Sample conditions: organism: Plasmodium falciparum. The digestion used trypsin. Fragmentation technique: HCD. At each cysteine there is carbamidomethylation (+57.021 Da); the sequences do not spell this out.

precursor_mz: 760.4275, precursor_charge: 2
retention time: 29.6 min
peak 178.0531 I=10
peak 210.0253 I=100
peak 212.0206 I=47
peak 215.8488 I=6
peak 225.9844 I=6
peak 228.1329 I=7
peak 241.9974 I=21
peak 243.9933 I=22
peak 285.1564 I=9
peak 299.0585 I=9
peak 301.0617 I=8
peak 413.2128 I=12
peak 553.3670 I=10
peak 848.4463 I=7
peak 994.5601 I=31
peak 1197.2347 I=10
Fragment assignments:
m/z 553.3670: y5
m/z 994.5601: y10
m/z 228.1329: b2 +IN
m/z 285.1564: b3 +G
m/z 413.2128: b4 +Q
Rank 1: INGQIPTGEGPPLVK (90%)
Formula: C68H114N18O21
Intensity explained: 22%
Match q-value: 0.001
Neutral mass: 1518.840 Da